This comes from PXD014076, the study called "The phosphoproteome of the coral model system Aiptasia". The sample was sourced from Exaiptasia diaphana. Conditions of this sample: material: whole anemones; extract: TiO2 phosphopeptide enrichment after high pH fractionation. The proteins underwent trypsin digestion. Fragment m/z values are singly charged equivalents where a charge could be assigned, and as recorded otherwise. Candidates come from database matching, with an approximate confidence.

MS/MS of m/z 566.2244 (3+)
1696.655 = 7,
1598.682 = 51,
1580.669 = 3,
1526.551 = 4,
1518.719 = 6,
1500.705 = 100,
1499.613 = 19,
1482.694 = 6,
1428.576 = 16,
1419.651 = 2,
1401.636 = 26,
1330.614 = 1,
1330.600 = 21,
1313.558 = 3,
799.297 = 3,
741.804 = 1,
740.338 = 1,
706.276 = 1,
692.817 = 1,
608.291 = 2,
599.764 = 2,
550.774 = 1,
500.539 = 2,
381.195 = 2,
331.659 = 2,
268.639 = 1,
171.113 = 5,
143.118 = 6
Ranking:
* VADDNRS[+79.9663]VGS[+79.9663]HHSR (more likely than not, 70%)
* VADDNRS[+79.9663]VGSHHS[+79.9663]R (less likely, 25%)
Protein's organism: Exaiptasia diaphana
Neutral mass: 1695.651 Da
Ion assignments, assuming the first:
| m/z | ion |
|---|---|
| 143.118 | a2 |
| 171.113 | b2 |
| 268.639 | y4++ |
| 331.659 | y6-H3PO4++ |
| 381.195 | y3-H2O |
| 599.764 | y10-H3PO4++ |
| 706.276 | y11++ |
| 740.338 | b7-H3PO4 |
| 799.297 | y13++ |
| 1313.558 | y11-H3PO4 |
| 1428.576 | y12-H3PO4 |
| 1499.613 | y13-H3PO4 |
| 1526.551 | y12 |
| 1696.655 | precursor |